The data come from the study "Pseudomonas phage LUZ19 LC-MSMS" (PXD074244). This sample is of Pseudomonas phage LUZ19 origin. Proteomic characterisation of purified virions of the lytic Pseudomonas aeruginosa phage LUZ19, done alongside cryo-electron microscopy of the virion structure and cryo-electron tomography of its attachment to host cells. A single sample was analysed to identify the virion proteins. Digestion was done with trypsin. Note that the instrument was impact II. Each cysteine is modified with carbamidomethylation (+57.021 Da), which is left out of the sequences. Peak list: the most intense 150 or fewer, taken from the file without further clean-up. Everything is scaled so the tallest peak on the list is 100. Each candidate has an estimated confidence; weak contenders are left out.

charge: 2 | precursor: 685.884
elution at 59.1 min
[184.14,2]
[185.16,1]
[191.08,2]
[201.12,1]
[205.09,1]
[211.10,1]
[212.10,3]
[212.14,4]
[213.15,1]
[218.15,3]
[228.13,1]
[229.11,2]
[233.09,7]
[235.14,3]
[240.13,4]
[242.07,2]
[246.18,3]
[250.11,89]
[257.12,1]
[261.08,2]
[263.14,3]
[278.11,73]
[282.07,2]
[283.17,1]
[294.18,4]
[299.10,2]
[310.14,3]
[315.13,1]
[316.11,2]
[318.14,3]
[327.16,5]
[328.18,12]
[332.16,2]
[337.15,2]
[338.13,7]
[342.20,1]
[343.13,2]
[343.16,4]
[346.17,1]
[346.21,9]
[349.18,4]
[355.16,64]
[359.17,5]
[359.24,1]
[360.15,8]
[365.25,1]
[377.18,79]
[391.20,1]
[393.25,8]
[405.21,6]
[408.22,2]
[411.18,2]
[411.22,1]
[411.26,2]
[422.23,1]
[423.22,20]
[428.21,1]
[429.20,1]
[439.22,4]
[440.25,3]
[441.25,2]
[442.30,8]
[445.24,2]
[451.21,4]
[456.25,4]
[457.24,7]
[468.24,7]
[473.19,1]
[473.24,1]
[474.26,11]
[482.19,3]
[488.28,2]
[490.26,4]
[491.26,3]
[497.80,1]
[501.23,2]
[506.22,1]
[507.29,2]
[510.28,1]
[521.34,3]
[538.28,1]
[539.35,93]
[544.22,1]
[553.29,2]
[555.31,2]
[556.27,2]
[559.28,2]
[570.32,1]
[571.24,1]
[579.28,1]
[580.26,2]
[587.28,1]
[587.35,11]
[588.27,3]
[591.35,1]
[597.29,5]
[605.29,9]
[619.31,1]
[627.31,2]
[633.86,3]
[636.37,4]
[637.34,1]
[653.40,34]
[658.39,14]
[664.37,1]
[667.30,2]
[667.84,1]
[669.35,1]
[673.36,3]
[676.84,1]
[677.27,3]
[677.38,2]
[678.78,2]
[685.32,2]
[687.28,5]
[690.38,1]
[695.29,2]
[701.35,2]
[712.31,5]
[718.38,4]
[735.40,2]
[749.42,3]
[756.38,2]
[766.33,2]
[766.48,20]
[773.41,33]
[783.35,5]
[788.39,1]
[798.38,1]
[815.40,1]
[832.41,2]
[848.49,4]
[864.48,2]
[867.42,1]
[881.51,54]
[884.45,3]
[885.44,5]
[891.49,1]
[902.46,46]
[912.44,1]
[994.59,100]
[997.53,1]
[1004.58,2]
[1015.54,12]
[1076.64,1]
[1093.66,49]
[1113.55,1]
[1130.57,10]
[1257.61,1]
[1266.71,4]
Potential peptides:
1. NYVLDINPPVVK, 99%
Mods: none; Formula: C64H103N15O18; Theoretical neutral mass: 1369.7606 Da; Intensity explained: 59%; Backbone bonds with an ion: 8 of 11; Protein: Tail fibre protein (gp40, A9J7D0); Protein positions: 273-284; Residues whose order the peaks leave open: N1-Y2, P9-V10, V11-K12
Peaks accounted for:
y(2) +VK: 246.18
y(4) +PV: 442.30
y(5) +P: 539.35
y(6) +N: 653.40
y(7) +I: 766.48
y(8) +D: 881.51
y(9) +L: 994.59
y(9)++: 497.80
y(10) +V: 1093.66
b(2) +NY: 278.11
b(3) +V: 377.18
b(4) +L: 490.26
b(5) +D: 605.29
b(6) +I: 718.38
b(7) +N: 832.41
y(6)-NH3: 636.37
y(8)-NH3: 864.48
y(10)-NH3: 1076.64
b(2)-NH3: 261.08
b(3)-H2O: 359.17
b(3)-NH3: 360.15
b(4)-NH3: 473.24
b(5)-H2O: 587.28
b(5)-NH3: 588.27
b(6)-NH3: 701.35
b(7)-NH3: 815.40
b(8)-NH3: 912.44
a(2): 250.11
a(3): 349.18
a(6): 690.38
precursor-NH3++: 677.38
internal PPV: 294.18
internal VLD: 328.18
internal DIN: 343.16
internal PPVV: 393.25
internal NPPV: 408.22
internal INPP: 422.23